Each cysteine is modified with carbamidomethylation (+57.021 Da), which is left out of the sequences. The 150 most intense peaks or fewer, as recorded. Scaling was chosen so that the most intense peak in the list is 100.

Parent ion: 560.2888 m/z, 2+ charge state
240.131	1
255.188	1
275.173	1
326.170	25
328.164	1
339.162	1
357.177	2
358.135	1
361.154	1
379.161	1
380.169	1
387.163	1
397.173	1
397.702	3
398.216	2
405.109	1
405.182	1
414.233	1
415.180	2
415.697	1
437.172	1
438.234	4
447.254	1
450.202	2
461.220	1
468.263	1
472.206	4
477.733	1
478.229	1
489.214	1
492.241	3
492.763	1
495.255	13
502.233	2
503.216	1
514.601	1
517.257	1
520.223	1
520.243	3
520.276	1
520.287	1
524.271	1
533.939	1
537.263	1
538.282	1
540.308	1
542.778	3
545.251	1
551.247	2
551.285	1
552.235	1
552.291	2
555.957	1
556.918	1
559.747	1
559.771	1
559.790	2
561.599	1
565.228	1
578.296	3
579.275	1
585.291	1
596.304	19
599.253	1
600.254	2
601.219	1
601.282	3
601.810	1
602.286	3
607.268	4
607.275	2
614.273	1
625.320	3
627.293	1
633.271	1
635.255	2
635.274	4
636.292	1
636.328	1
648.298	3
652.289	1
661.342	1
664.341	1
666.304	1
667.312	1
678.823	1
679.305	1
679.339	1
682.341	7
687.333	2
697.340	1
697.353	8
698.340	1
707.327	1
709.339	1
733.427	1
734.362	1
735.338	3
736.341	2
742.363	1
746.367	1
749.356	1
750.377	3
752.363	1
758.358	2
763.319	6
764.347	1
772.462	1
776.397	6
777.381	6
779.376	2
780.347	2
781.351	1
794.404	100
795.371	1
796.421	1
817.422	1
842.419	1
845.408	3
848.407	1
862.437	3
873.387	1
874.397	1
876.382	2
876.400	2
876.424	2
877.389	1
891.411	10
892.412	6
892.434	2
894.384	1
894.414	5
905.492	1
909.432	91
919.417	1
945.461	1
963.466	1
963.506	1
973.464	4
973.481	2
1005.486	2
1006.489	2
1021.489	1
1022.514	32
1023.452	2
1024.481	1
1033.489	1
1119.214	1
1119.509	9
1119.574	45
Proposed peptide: PIDPTTGYQK
Confidence: 0.99
Chemical formula: C50H78N12O17; Share of listed intensity explained: 69%; Bonds covered: 9 of 9; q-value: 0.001
Peak annotations: 794.404 y7 | 909.432 y8 | 1119.574 p | 1022.514 y9 | 326.170 b3 | 596.304 y5 | 495.255 y4 | 891.411 y8-H2O | 697.353 y6 | 682.341 b7 | 892.412 y8-H2O M+1 | 777.381 y7-NH3 | 776.397 y7-H2O | 438.234 y3 | 973.464 b9 | 578.296 y5-H2O | 397.702 y7++ | 845.408 b8 | 648.298 internal PTTGYQ | 625.320 b6 | 520.243 internal PTTGY | 357.177 internal PTTG | 415.180 internal DPTT | 1005.486 y9-NH3 | 1006.489 y9-NH3 M+1 | 679.339 y6-H2O | 275.173 y2 | 524.271 b5 | 478.229 y4-NH3 | 579.275 y5-NH3 | 945.461 a9 | 551.285 p-H2O++

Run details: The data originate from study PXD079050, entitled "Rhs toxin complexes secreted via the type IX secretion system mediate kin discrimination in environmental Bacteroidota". The specimen is from Chryseobacterium nematophagum. Sample details: material: culture supernatant (secreted proteins); time: overnight culture; extract: TCA precipitation. Proteins were proteolysed with trypsin. Measured on timsTOF HT.